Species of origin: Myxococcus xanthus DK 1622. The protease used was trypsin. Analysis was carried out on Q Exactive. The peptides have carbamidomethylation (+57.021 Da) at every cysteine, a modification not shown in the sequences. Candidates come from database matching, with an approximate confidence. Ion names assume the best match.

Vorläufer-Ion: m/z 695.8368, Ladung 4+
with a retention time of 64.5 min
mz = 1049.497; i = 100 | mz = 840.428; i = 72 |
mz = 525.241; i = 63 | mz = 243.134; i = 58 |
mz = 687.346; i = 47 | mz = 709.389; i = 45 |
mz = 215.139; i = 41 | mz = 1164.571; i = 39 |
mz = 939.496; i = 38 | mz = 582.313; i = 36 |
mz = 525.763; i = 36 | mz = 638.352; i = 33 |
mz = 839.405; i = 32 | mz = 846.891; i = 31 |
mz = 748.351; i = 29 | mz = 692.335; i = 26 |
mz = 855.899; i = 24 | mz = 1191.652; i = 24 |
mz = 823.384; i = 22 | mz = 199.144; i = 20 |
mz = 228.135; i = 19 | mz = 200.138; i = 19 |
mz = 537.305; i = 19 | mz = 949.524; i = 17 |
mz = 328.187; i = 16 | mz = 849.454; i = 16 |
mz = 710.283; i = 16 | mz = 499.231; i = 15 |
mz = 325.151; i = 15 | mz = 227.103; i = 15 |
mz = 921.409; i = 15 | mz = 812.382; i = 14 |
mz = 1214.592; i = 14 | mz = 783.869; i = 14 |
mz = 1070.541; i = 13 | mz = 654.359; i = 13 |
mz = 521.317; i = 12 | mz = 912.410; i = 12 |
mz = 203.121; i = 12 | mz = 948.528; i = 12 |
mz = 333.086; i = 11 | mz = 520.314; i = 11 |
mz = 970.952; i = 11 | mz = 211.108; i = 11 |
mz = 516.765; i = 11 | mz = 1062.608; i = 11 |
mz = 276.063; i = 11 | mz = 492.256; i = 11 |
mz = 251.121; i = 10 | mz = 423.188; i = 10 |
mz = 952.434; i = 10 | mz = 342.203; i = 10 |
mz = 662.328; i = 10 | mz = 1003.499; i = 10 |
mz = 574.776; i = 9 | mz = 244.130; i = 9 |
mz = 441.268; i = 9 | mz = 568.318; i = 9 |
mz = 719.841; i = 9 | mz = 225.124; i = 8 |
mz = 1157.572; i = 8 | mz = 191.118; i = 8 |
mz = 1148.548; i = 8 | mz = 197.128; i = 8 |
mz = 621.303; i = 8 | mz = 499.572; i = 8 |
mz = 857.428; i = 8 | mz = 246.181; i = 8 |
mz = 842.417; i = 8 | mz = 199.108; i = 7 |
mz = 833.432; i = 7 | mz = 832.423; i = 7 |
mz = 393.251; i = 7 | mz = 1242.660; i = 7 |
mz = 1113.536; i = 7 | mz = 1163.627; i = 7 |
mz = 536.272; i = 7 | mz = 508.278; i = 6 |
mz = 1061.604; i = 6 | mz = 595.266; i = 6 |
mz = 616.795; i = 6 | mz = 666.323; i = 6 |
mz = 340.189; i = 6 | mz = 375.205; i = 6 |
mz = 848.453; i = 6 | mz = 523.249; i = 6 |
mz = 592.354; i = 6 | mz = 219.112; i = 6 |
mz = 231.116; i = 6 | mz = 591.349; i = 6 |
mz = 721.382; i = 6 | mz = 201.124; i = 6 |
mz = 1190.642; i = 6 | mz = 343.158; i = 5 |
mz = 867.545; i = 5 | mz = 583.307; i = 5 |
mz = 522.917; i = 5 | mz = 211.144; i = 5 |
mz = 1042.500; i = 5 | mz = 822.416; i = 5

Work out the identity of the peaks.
{"y2 +VK": 246.181, "y3 +F": 393.251, "y3^2": 197.128, "y5 +GS": 537.305, "y6 +T": 638.352, "y7 +A": 709.389, "y8 +M": 840.428, "y9 +V": 939.496, "y10 +M": 1070.541, "y11 +S": 1157.572, "y12 +G": 1214.592, "b2 +KD": 244.130, "b13": 1163.627, "b13^2": 582.313, "b14^2 +C": 662.328, "b15^2 +D": 719.841, "b16^2 +G": 748.351, "b16^3": 499.231, "b17^2 +A": 783.869, "b17^3": 522.917, "b18^2 +G": 812.382, "b19^2 +S": 855.899, "b20^2 +M": 921.409, "b21^2 +V": 970.952, "y8-H2O": 822.416, "b2-NH3": 227.103, "b12-H2O^2": 516.765, "b19-H2O^2": 846.891, "b20-H2O^2": 912.410, "int CDG": 333.086, "b17^3 iso1": 523.249}

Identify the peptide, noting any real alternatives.
- KDGVVHAGAASGICDGAGSMVMATGSFVK (99%)
Further peaks fit a co-eluting peptide: VVELVQEAPYLK (2+, m/z 694.40): b2 199.144, b3 328.187, y4 520.314, y5 591.349, y7 848.453